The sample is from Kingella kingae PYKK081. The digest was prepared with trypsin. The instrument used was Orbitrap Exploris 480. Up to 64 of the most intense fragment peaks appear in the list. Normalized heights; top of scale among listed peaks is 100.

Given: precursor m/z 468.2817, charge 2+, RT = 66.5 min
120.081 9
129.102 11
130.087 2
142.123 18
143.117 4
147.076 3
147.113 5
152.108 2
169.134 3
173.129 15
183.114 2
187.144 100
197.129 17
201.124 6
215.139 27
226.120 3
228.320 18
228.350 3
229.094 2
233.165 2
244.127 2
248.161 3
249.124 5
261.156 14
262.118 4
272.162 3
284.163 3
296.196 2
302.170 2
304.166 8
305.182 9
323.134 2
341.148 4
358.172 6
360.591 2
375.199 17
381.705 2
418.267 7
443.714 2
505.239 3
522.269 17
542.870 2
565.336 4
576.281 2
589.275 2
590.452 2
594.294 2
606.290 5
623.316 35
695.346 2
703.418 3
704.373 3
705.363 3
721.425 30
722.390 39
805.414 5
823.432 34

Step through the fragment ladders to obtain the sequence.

With a charge of 2+, the precursor at m/z 468.2817 amounts to 934.549 Da as a neutral molecule.

y ladder (C-terminus first), start = water + proton (19.018):
y1 147.113: +128.095 = K
y2 248.161: +101.048 = T
y3 305.182: +57.021 = G
y4 418.267: +113.085 = L/I
y5 565.336: +147.069 = F
y ion 721.425: +156.089 = perhaps R, or G + V (order unknown)
Going from the last y ion to the whole peptide (MH+): 214.13 = perhaps L/I + T (order unknown)

From a start of one proton (1.007), the b ions read from the N-terminal end:
b2 215.139: +214.132 = perhaps L/I + T (order unknown)
b3 272.162: +57.023 = G

From b 272.162, y 565.336 and the neutral mass: 99.07 = V

Combined: [214.132 Da]GVFLGTK. These steps give only the mass of each gap. I and L are not distinguished.

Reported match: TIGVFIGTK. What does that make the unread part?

TI weighs 214.132, for the gap of 214.132.
Calculated mass 934.549 Da; observed 934.549 Da.

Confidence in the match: 99%
Fragment annotation: immonium F at 120.081 | y1-H2O at 129.102 | y1-NH3 at 130.087 | y1 at 147.113 | a2 at 187.144 | b2-H2O at 197.129 | y4-NH3 2+ at 201.124 | b2 at 215.139 | y2 at 248.161 | b3 at 272.162 | internal-GVF at 304.166 | y3 at 305.182 | y4 at 418.267 | y5 at 565.336 | y7-H2O at 703.418 | y7 at 721.425
Apparently also in the isolation window: ITVTFNNK, charge 2, m/z 468.76; its peaks: y2 at 261.156 | y3 at 375.199 | y4 at 522.269 | y5 at 623.316 | y7 at 823.432